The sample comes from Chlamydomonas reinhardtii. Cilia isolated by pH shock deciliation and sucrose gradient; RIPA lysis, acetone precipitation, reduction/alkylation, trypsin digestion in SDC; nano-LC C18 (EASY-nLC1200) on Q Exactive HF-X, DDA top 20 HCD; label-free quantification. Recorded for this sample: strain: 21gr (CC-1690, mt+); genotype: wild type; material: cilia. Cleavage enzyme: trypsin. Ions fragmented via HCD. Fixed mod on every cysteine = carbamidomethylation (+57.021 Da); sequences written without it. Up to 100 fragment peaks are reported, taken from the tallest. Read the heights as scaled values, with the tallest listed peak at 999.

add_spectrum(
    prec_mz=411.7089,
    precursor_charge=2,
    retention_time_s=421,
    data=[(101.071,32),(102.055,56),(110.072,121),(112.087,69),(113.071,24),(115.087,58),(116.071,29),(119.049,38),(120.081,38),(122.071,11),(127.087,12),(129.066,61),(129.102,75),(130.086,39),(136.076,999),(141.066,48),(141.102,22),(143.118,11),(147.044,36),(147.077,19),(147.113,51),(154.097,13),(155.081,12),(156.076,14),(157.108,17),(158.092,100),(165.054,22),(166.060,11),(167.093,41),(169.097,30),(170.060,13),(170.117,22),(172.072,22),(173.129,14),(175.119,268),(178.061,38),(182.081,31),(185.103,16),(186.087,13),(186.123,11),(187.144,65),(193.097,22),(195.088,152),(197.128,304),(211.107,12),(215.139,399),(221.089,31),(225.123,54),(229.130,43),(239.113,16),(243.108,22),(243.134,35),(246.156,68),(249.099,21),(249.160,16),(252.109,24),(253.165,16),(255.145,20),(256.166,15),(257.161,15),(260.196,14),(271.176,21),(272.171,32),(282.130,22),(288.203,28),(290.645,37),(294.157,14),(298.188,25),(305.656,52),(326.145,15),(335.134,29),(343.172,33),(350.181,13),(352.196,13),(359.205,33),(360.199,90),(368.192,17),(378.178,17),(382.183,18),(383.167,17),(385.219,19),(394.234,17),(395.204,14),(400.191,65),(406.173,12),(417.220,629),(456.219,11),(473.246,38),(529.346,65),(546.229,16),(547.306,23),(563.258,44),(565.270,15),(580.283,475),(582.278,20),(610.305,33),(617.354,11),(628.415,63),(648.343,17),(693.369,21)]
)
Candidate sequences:
- ELYGNAR, probability 0.99
PTMs: none
Formula: C35H55N11O12
Error: +0.1 ppm
Intensity explained: 60%
Bonds covered: 6 of 6
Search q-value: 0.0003
Source protein: Uncharacterized protein (CHLRE_09g387912v5, A0A2K3DDV8)
Measured neutral mass: 821.403 Da
Order taken from the database: none
Assigned peaks:
175.119: y1
246.156: y2
360.199: y3
417.220: y4
580.283: y5
290.645: y5 2+
693.369: y6
243.134: b2
157.108: y1-H2O
158.092: y1-NH3
229.130: y2-NH3
343.172: y3-NH3
400.191: y4-NH3
563.258: y5-NH3
282.130: y5-NH3 2+
225.123: b2-H2O
102.055: a1
215.139: a2
172.072: internal GN
186.087: internal NA
243.108: internal GNA
335.134: internal YGN
406.173: internal YGNA
112.087: immonium R-NH3
136.076: immonium Y